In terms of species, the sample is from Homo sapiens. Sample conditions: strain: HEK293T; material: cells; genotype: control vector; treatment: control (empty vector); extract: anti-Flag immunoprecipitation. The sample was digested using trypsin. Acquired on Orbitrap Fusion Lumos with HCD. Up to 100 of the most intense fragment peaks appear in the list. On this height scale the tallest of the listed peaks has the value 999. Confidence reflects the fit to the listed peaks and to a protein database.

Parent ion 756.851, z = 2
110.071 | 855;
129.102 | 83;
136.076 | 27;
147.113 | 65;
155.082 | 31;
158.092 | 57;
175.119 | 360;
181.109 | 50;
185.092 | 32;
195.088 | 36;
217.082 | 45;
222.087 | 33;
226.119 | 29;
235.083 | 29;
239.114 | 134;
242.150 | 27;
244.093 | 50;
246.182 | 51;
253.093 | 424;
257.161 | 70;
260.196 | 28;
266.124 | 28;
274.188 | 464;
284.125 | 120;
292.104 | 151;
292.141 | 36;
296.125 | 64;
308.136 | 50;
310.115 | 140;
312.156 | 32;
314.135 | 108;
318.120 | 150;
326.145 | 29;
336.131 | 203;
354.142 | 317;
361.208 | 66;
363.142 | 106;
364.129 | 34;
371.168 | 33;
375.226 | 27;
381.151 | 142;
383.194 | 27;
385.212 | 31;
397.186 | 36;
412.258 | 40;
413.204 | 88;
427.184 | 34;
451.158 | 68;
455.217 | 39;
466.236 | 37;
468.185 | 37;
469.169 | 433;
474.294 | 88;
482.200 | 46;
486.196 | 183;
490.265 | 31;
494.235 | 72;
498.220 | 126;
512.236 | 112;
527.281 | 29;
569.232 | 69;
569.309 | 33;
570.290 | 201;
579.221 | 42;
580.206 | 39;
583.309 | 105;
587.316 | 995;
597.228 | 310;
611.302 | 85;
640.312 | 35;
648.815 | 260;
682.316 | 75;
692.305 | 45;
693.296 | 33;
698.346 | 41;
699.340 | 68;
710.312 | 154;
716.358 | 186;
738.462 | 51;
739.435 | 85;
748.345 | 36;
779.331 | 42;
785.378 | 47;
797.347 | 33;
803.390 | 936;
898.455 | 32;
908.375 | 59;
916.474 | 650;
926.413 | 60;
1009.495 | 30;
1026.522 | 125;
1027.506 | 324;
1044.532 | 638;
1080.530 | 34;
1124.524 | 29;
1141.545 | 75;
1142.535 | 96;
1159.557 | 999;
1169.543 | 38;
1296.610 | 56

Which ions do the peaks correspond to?
y1 +R (175.12); y2 +V (274.19); y4 +SE (490.27); y5 +P (587.32); y6 +E (716.36); y7 +S (803.39); y8 +L (916.47); y9 +Q (1044.53); y10 +D (1159.56); y11 +H (1296.61); y11²⁺ (648.82); y12²⁺ +T (699.34); b2 +DT (217.08); b3 +H (354.14); b4 +D (469.17); b5 +Q (597.23); b6 +L (710.31); b7 +S (797.35); y1-NH3 (158.09); y2-NH3 (257.16); y5-H2O (569.31); y5-NH3 (570.29); y6-H2O (698.35); y7-H2O (785.38); y9-H2O (1026.52); y9-NH3 (1027.51); y10-H2O (1141.55); y10-NH3 (1142.54); b3-H2O (336.13); b4-H2O (451.16); b5-H2O (579.22); b5-NH3 (580.21); b6-H2O (692.31); b7-H2O (779.33); b8-H2O (908.38); a3 (326.15); a5 (569.23); a6 (682.32); prec-NH3²⁺ (748.35); internal PS (185.09); internal TH (239.11); internal QL (242.15); internal DQ (244.09); internal HD (253.09); internal SEP-H2O (296.13); internal SEP (314.14); internal HDQ (381.15); internal PSEV (413.20); internal THDQ (482.20); internal HDQL (494.24); Imm-H (110.07)

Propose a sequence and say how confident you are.
DTHDQLSEPSEVR
Conf.: 0.99
Runners-up: n/a

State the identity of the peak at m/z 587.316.
The peak at m/z 587.316 is the ion y5, which here means the last 5 residues (PSEVR), charge 1+.

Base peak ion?
The annotation at m/z 1159.557 is y10, which stands for the last 10 residues (DQLSEPSEVR), charge 1+.

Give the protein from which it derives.
Plectin (PLEC, Q15149), residues 3969 to 3981.